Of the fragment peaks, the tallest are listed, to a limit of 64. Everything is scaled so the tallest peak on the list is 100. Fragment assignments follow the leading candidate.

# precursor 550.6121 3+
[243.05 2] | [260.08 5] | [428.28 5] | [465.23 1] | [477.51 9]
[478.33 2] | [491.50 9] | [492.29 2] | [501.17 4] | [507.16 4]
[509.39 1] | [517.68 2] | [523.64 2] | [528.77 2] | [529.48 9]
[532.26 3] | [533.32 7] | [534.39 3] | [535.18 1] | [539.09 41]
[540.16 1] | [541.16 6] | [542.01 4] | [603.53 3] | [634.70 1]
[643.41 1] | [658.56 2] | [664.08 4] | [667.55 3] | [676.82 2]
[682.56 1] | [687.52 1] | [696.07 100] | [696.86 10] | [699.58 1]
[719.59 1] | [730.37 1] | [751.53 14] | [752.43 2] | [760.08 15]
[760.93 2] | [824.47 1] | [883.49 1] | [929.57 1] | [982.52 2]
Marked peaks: y9++ (539.09); y10++ +E (603.53); y11++ +Q (667.55); y12++ +G (696.07); y13++ +Q (760.08); y13+++ (507.16); b2 +MQ (260.08); b4-NH3 (428.28); b9-H2O++ (529.48)
Suggested sequence: MQGQEM[Oxidation]ILKAEVEK
P(correct): 99%
Modified residues: oxidation on M6
Molecular formula: C69H120N18O24S2
Theoretical neutral mass: 1648.8164 Da
Precursor error: -1.2 ppm
Share of listed intensity explained: 63%
Bond coverage: 5 of 13
Stretches of unproven order: M6-K14

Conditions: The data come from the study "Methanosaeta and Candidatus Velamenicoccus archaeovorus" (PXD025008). Conditions of this sample: run type: fraction series; organism: Methanosaeta and Candidatus Velamenicoccus archaeovorus (enrichment culture); material: cells; medium: methanogenic medium with limonene as carbon source; fraction: gel slice 10. Digestion enzyme: trypsin. Peptides were fragmented with CID and the spectra were recorded on LTQ Orbitrap Velos. The fragment scans are low resolution (about ±0.5 m/z).